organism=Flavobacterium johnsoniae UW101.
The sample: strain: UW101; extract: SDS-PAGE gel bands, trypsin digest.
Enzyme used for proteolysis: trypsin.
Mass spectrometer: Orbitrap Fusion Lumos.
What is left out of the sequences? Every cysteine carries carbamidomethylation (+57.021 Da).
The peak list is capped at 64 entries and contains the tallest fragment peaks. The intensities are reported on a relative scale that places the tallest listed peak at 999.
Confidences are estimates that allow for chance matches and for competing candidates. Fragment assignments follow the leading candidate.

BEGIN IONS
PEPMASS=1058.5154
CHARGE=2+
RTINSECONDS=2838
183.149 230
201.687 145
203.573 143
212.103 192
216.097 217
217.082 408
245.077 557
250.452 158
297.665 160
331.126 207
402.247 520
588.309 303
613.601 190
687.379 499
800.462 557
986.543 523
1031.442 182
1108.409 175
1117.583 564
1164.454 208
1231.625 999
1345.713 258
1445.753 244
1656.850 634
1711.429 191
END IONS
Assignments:
* 212.103 = internal PN
* 216.097 = internal SQ
* 217.082 = a2
* 245.077 = b2
* 402.247 = y3
* 588.309 = y5
* 687.379 = y6
* 800.462 = y7
* 986.543 = y8
* 1117.583 = y9
* 1231.625 = y10
* 1445.753 = y12
* 1656.850 = y14
Sequences that fit: {"DESQPNTLNMWIVADNLR": 0.99}
PTMs: none
Formula: C90H142N26O31S
Calculated mass: 2115.0055 Da
Bonds covered: 10 of 17
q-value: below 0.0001
Protein match: Aspartate-semialdehyde dehydrogenase (asd, A5FKA9)
Protein's organism: Flavobacterium johnsoniae
Neutral mass: 2115.016 Da
Order not shown by the fragments: D1-E2, S3-Q4, P5-N6, T7-L8, A14-D15, N16-R18